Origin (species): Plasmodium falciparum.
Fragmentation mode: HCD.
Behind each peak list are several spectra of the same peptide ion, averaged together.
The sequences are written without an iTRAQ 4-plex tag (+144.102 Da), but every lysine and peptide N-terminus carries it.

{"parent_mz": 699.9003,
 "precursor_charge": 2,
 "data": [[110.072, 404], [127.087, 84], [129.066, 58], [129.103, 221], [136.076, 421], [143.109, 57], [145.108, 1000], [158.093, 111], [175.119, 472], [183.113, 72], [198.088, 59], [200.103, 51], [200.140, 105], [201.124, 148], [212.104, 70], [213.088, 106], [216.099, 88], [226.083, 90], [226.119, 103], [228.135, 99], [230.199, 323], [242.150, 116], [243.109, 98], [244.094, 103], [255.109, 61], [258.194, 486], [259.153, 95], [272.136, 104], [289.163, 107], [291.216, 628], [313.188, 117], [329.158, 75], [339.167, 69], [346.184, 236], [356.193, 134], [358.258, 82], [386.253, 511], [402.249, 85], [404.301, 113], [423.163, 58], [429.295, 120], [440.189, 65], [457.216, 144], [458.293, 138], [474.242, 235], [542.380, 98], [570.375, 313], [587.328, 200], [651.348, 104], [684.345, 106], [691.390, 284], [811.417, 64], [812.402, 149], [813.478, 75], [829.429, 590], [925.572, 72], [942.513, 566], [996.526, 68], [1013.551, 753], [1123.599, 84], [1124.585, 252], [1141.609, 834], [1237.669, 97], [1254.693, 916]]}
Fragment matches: cleaved tag at 145.108; y1-NH3 at 158.093; y1 at 175.119; internal-QA at 200.103; internal-NI-CO at 200.140; internal-NI at 228.135; a1 at 230.199; internal-LQ at 242.150; internal-QN at 243.109; b1 at 258.194; y2-NH3 at 272.136; y2 at 289.163; internal-QAL at 313.188; y3-NH3 at 329.158; y3 at 346.184; internal-LQN at 356.193; a2 at 358.258; b2 at 386.253; a3 at 429.295; y4-NH3 at 457.216; y4 at 474.242; a4 at 542.380; b4 at 570.375; y5 at 587.328; y6-NH3 at 684.345; prec-NH3^2+ at 691.390; y7-NH3 at 812.402; y7 at 829.429; y8 at 942.513; y9-NH3 at 996.526; y9 at 1013.551; y10-NH3 at 1124.585; y10 at 1141.609
Peptide matches:
1. LQALQNIQGNR (99%)
Modifications: only the fixed ones
Chemical formula: C56[13C]3H103N20[15N]O18
Matched intensity: 65%
Bond coverage: 9 of 10